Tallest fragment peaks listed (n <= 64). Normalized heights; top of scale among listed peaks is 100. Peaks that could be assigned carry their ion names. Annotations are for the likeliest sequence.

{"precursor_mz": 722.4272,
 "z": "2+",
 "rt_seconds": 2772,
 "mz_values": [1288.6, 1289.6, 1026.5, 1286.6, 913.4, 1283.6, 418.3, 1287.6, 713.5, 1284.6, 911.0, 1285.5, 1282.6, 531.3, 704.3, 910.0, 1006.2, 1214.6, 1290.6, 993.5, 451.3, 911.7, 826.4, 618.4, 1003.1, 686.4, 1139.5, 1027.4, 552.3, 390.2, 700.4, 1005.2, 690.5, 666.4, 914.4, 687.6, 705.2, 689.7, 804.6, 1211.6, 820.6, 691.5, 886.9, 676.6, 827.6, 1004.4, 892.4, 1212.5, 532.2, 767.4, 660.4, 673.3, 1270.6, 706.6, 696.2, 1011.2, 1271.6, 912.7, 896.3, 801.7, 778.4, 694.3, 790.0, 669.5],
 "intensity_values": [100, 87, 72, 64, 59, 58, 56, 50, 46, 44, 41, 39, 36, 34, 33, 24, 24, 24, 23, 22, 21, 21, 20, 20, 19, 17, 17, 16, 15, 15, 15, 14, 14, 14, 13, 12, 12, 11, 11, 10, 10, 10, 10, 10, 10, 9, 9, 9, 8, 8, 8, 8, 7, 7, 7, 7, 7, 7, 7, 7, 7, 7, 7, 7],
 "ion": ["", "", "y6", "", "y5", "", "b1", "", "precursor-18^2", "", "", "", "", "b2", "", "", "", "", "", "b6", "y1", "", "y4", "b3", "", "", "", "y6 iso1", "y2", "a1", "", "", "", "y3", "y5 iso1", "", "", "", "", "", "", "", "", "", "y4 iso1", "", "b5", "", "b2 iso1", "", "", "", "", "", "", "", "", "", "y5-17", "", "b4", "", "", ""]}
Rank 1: [TMTpro]-LLSC[Carbamidomethyl]NTK[TMTpro] (secure, 99%)
Calculated monoisotopic mass: 1442.8412 Da
Intensity explained: 32%
Bonds covered: 6 of 6
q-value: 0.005
Protein's organism: Homo sapiens
Neutral mass: 1442.840 Da

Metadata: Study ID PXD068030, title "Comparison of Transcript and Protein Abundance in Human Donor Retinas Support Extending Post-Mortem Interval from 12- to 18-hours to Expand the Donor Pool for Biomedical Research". Sampled organism(s): Homo sapiens. Recorded for this sample: material: retina (macular punch inferior to fovea); mixed in multiplex: post-mortem interval 12 h and 18 h, 7 donors; fraction: high pH fraction 33% acetonitrile. Proteolytic enzyme: trypsin. Spectra were recorded on Orbitrap Eclipse using CID fragmentation. Fragment masses are of low resolution, good to about 0.5 m/z.